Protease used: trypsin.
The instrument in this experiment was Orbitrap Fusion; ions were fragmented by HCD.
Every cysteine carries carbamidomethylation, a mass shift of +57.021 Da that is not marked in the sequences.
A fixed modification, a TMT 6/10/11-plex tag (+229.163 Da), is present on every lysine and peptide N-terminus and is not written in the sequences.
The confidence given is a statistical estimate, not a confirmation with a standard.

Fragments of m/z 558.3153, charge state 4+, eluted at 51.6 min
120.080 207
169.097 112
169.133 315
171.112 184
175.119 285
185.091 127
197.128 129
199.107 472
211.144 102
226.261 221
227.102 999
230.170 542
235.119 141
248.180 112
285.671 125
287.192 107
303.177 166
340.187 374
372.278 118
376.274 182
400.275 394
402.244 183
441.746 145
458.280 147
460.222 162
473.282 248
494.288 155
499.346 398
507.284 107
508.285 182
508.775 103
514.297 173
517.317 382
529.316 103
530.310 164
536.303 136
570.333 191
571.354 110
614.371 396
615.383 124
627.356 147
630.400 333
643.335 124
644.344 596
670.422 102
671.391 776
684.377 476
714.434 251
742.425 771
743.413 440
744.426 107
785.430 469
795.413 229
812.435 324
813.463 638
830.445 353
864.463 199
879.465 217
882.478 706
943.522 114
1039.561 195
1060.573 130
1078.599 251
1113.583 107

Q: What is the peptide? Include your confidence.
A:
#1 GIVN[+0.9840]GAAPELPVPTGGPAVGAR [99%]

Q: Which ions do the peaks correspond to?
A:
| m/z | ion |
|---|---|
| 169.097 | internal-AP |
| 169.133 | internal-PV-CO |
| 171.112 | internal-AV |
| 175.119 | y(1) |
| 197.128 | internal-PV |
| 199.107 | internal-PT |
| 211.144 | internal-LP |
| 227.102 | internal-PE |
| 230.170 | cleaved tag |
| 285.671 | y(6)++ |
| 287.192 | b(1) |
| 303.177 | y(3) |
| 340.187 | internal-PEL |
| 372.278 | a(2) |
| 400.275 | b(2) |
| 402.244 | y(4) |
| 441.746 | y(10)++ |
| 473.282 | y(5) |
| 499.346 | b(3) |
| 570.333 | y(6) |
| 614.371 | b(4) |
| 627.356 | y(7) |
| 671.391 | b(5) |
| 684.377 | y(8) |
| 714.434 | a(6) |
| 742.425 | b(6) |
| 785.430 | y(9) |
| 813.463 | b(7) |
| 864.463 | y(10)-H2O |
| 882.478 | y(10) |
| 1039.561 | b(9) |
| 1078.599 | y(12) |